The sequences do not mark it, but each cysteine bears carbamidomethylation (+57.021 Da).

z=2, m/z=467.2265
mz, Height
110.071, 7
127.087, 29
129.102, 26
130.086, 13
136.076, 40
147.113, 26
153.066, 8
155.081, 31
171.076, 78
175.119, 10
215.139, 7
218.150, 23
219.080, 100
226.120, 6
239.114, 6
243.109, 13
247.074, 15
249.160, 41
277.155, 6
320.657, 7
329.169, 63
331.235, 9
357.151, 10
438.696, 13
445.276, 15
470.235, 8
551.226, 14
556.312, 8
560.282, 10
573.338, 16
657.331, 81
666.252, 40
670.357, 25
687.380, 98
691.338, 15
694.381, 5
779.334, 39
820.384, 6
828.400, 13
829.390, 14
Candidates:
- DMNQNLAK, confident, 99%
PTMs: none
Calculated monoisotopic mass: 932.4386 Da
Intensity explained: 39%
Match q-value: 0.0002
Protein: Monofunctional C1-tetrahydrofolate synthase, mitochondrial (Mthfd1l, Q3V3R1)
Taxon: Mus musculus
Annotated peaks: 129.102 -> y1-H2O; 130.086 -> y1-NH3; 147.113 -> y1; 218.150 -> y2; 219.080 -> a2; 247.074 -> b2; 331.235 -> y3; 357.151 -> int(NQN); 445.276 -> y4; 470.235 -> int(NQNL); 556.312 -> y5-NH3; 573.338 -> y5; 670.357 -> y6-NH3; 687.380 -> y6

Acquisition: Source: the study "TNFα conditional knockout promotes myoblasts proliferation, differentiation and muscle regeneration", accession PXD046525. This one is from Mus musculus. Sample details: material: primary myoblasts; genotype: floxed control (Tnf flox); time: 2 days differentiation; extract: nuclear protein fraction. The digesting enzyme was trypsin. Note that the data were acquired on Orbitrap Exploris 480 with HCD fragmentation.